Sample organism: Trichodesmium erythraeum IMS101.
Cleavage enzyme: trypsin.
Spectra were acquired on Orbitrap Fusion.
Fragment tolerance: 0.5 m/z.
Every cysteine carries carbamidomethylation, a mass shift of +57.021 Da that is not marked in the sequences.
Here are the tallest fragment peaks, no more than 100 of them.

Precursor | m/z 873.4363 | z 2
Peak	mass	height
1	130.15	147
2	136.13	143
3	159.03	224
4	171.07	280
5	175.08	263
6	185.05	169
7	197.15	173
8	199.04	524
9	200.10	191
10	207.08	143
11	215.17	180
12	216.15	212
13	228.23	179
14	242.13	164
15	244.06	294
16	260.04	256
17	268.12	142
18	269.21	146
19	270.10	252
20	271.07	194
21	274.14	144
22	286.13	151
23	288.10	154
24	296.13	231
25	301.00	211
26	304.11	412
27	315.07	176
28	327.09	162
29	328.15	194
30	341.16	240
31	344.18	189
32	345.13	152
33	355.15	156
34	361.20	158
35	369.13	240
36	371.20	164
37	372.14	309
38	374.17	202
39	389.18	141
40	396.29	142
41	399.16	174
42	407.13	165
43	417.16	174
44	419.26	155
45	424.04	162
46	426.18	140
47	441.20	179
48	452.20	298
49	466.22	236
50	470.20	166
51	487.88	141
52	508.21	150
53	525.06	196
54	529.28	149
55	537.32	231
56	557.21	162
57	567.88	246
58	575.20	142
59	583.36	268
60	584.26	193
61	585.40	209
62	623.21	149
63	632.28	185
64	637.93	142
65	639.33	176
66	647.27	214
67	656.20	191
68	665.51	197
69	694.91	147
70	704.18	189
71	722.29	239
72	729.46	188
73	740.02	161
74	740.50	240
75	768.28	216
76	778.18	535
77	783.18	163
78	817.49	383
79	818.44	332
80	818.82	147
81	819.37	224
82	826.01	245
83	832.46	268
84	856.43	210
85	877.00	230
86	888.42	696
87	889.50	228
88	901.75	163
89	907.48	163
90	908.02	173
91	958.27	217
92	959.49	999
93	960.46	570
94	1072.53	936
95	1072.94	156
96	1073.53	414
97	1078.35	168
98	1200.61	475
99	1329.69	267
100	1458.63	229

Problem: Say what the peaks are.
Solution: {"175.08": "y1 +R", "274.14": "y2 +V", "647.27": "y5 +MQN", "817.49": "y7 +GL", "888.42": "y8 +A", "959.49": "y9 +A", "1072.53": "y10 +I", "1200.61": "y11 +Q", "1329.69": "y12 +E", "665.51": "y12++", "1458.63": "y13 +E", "288.10": "b2 +WT", "417.16": "b3 +E", "371.20": "y3-NH3", "270.10": "b2-H2O", "399.16": "b3-H2O", "656.20": "b5-H2O", "260.04": "a2", "389.18": "a3", "889.50": "y8 13C", "960.46": "y9 13C"}

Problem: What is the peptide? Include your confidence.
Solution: WTEEQIAAGLMQNVR - 99%

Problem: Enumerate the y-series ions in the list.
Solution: y1, y2, y5, y7, y8, y9, y10, y11, y12 and y13.

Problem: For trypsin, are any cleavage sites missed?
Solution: None were missed.

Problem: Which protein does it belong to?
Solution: Glutamate--cysteine ligase, putative (Tery_0242, Q119U6), residues 189 to 203.

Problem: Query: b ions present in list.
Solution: b2 and b3.